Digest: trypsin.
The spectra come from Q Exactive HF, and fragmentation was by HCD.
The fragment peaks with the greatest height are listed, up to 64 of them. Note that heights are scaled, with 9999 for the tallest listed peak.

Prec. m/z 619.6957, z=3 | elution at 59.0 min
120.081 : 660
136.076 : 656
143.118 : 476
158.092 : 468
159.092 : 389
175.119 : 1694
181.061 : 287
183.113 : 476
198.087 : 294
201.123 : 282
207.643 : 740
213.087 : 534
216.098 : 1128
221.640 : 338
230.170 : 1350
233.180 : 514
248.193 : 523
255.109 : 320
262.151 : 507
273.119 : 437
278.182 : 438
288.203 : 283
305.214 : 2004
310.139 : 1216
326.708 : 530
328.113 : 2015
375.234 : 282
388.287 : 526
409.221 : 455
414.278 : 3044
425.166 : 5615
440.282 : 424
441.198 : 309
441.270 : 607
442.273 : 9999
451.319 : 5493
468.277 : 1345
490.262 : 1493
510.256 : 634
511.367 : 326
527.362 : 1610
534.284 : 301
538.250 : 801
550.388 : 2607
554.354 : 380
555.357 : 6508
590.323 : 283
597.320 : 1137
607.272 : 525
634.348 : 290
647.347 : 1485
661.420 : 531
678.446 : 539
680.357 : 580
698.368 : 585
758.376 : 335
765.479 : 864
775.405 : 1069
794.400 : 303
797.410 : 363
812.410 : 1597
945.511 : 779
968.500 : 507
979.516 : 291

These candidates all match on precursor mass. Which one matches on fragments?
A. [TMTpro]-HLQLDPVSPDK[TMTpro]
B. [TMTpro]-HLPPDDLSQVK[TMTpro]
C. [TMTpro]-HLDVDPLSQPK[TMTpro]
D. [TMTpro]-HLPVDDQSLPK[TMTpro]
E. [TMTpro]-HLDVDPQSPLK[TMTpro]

Best fit: B

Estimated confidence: very high, 99%
Labelled peaks: 183.11 [internal-LS-H2O], 198.09 [internal-SQ-H2O], 201.12 [internal-LS], 213.09 [internal-PD], 216.10 [internal-SQ], 221.64 [b_1²⁺], 278.18 [b_2²⁺], 305.21 [cleaved tag], 310.14 [internal-PPD], 326.71 [b_3²⁺], 328.11 [internal-PDD], 375.23 [b_4²⁺], 414.28 [a_1], 425.17 [internal-PPDD], 441.20 [internal-PDDL], 442.27 [b_1], 451.32 [y_1], 490.26 [b_6²⁺], 527.36 [a_2], 538.25 [internal-PPDDL], 550.39 [y_2], 555.36 [b_2], 590.32 [b_8²⁺], 661.42 [y_3-NH3], 678.45 [y_3], 765.48 [y_4], 979.52 [b_6]